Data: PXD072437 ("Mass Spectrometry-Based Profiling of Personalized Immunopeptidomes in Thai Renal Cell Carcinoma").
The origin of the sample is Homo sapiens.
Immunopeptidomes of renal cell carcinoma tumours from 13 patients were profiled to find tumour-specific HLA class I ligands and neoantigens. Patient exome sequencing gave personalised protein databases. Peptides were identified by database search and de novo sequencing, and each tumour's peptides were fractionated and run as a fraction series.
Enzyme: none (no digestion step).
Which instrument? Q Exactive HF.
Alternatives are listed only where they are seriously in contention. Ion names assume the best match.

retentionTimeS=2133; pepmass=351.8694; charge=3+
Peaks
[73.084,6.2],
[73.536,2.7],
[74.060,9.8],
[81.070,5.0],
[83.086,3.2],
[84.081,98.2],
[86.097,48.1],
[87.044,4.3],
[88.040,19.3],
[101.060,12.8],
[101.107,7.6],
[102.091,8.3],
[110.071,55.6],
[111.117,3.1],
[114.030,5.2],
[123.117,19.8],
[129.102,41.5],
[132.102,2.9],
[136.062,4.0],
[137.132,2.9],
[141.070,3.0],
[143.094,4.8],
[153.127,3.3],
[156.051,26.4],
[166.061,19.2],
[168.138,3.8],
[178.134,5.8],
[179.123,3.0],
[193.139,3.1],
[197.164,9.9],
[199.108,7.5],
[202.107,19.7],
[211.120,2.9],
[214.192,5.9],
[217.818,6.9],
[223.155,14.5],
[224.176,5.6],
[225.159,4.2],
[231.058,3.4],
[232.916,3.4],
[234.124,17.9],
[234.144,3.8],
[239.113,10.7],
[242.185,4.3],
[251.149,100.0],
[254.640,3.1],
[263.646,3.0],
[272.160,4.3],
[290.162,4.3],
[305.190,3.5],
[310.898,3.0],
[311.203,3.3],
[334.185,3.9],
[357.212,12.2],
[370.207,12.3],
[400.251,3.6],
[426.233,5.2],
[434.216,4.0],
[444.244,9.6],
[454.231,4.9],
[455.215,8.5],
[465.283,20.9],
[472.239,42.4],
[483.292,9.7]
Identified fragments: y1 at 132.10, y3 at 370.21, y4 at 483.29, b2 at 242.19, b3 at 357.21, b4 at 472.24, y4-H2O at 465.28, b2-H2O at 224.18, b2-NH3 at 225.16, b4-H2O at 454.23, b4-NH3 at 455.22, b6-NH3^2 at 334.19, a1 at 101.11, a2 at 214.19, a4 at 444.24, Imm-T at 74.06, Imm-K-NH3 at 84.08, Imm-L/I at 86.10, Imm-D at 88.04, Imm-H at 110.07
Peptide matches:
1. KIDDVLHTL	confident
Mods: none
Elemental formula: C47H80N12O15
Calculated mass: 1052.5866 Da
Error: -0.2 ppm
Matched intensity: 47%
Bond coverage: 6 of 8
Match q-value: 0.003
Order not fixed by the main ion series: K1-I2, H7-T8